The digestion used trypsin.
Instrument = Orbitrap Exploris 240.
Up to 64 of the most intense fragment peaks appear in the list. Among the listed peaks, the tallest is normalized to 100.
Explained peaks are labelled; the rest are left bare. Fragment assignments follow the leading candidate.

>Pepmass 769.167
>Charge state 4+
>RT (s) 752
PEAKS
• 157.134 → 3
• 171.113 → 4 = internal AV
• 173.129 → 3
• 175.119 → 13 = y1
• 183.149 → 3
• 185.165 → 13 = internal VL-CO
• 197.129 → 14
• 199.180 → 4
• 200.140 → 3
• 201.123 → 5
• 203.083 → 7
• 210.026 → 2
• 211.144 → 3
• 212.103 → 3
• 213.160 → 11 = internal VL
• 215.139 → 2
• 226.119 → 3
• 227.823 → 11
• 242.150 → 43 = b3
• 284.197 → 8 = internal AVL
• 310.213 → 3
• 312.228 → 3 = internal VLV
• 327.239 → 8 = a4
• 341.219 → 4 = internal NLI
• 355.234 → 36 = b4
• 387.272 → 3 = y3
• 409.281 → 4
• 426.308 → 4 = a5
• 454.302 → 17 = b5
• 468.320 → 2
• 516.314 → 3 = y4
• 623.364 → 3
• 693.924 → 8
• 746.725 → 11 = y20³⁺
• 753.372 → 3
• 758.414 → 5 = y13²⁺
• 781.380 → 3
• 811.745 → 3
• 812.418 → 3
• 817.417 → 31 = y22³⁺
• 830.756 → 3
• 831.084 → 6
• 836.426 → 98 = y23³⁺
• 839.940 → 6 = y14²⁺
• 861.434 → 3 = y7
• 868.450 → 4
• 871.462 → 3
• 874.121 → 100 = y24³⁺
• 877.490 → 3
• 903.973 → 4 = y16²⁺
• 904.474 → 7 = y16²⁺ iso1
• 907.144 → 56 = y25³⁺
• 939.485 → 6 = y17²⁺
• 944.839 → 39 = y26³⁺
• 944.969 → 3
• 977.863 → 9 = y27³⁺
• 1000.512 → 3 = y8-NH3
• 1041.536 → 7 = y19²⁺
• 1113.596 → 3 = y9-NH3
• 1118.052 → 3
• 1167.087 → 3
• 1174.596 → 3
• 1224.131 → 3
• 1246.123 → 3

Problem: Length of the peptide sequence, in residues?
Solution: Residue count: 29.

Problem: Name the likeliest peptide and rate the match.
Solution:
  AAVLVIGPDRGFAGAYSANLIRESEELVR (99%)